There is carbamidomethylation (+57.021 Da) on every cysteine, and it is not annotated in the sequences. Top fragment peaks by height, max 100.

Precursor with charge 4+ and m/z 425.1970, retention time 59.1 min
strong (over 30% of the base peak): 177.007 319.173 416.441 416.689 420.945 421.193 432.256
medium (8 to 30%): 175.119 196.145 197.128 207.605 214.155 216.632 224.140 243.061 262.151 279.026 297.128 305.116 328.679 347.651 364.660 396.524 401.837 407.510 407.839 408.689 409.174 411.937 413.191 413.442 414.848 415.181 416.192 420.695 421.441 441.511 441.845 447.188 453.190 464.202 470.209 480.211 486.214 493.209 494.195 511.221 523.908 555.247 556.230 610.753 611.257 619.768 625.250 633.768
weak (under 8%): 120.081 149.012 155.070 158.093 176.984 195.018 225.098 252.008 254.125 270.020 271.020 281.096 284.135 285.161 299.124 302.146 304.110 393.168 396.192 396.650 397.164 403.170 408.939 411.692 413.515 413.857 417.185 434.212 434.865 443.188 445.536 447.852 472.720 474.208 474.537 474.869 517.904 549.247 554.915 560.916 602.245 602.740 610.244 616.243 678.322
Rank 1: QLVDNYRDSHLGSR and a calcium ion in place of two protons (+37.947 Da), position not fixed by the fragments
Posterior probability: 0.90
Next best: none
Measured neutral mass: 1696.759 Da
Peak labels:
158.093,y_1-NH3
175.119,y_1
214.155,a_2
216.632,y_4(2+)
224.140,b_2-H2O
262.151,y_2
285.161,y_5(2+)
302.146,y_3-NH3
319.173,y_3
328.679,y_6(2+)
420.695,precursor-H2O(4+)
420.945,precursor-NH3(4+)
421.193,precursor-NH3(4+) M+1
421.441,precursor-NH3(4+) M+2
432.256,y_4
434.212,internal-NYR
453.190,y_11(3+)
464.202,b_7(2+)
486.214,y_12(3+)
494.195,b_4
523.908,y_13(3+)
556.230,b_9-H2O(2+)
625.250,b_10-NH3(2+)
633.768,b_10(2+)

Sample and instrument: The origin of the sample is Arabidopsis thaliana. The sample: extract: in-gel trypsin digest. enzyme=trypsin. MS used: Q Exactive.